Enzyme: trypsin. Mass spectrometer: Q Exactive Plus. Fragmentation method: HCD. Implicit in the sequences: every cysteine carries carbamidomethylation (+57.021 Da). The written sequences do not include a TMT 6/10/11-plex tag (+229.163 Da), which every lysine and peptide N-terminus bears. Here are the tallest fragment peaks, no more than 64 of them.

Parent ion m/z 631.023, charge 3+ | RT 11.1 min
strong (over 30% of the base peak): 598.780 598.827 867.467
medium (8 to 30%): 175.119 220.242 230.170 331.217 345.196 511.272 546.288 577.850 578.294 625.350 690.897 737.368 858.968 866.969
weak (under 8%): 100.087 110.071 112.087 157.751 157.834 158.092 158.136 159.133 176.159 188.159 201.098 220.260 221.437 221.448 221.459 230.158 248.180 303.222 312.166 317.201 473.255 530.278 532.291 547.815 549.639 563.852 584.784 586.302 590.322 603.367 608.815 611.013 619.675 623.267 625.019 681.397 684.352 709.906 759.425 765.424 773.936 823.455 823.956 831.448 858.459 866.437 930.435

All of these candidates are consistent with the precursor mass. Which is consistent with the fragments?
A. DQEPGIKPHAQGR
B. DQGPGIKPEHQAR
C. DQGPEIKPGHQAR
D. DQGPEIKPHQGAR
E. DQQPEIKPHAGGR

Option B, DQGPGIKPEHQAR.

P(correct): 0.99
Fragment assignments: 175.119 [y1] | 511.272 [y4] | 737.368 [y6] | 547.815 [y7 2+] | 681.397 [y10 2+] | 709.906 [y11 2+] | 773.936 [y12 2+] | 345.196 [b1] | 473.255 [b2] | 530.278 [b3] | 684.352 [b5] | 577.850 [b7 2+] | 690.897 [b9 2+] | 759.425 [b10 2+] | 823.455 [b11 2+] | 858.968 [b12 2+] | 158.092 [y1-NH3] | 765.424 [y12-NH3 2+] | 317.201 [a1] | 625.019 [prec-H2O 3+] | 625.350 [prec-NH3 3+] | 110.071 [H immonium] | 112.087 [R-NH3 immonium] | 230.170 [intact tag] | 823.956 [b11 2+ isotope]